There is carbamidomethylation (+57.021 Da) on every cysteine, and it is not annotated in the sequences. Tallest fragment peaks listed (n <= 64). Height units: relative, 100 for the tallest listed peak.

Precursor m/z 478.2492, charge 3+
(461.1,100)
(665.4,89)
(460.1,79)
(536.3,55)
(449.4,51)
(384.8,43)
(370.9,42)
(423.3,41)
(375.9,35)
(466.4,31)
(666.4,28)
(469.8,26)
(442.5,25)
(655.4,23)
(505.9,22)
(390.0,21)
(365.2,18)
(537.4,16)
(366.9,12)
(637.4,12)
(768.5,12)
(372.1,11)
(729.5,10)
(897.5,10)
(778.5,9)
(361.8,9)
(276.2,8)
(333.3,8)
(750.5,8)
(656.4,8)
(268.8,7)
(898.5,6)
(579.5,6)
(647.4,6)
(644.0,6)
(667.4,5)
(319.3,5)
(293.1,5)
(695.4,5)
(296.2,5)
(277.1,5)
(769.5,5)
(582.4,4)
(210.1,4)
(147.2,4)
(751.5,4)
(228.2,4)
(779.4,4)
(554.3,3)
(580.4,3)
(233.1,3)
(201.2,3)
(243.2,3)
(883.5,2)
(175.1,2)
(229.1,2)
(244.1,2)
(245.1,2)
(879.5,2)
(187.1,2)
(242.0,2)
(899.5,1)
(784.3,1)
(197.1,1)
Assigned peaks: 147.2 [y1], 187.1 [b2], 276.2 [y2], 333.3 [b6^2+], 384.8 [y6^2+], 390.0 [b7^2+], 554.3 [y4], 579.5 [b10^2+], 637.4 [y5-H2O], 644.0 [b11^2+], 647.4 [b6-H2O], 655.4 [y5], 656.4 [y5 iso1], 665.4 [b6], 666.4 [b6 iso1], 768.5 [y6], 769.5 [y6 iso1], 778.5 [b7], 779.4 [b7 iso1], 879.5 [b8]
ID: VSLHDILTYDEK (weak); alternatively VSLHDITLYDEK (very weak)

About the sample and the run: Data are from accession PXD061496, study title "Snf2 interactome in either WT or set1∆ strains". The sample was prepared from Saccharomyces cerevisiae. The study asks whether the histone H3K4 methyltransferase complex SET1C/COMPASS interacts with and methylates the SWI/SNF remodeler subunit Snf2 in vivo. GFP-tagged Snf2 was affinity-purified with GFP nanobodies from wild-type and set1 deletion yeast strains (three biological replicates each, plus untagged controls), and co-purifying proteins and modifications were identified by LC-MS/MS. Experimental condition: material: Snf2-GFP affinity purification; extract: GFP nanobody pull-down, in-gel trypsin digest. Proteins were proteolysed with trypsin. Spectrometer: Orbitrap Fusion. MS2 resolution: low (0.5 m/z tolerance).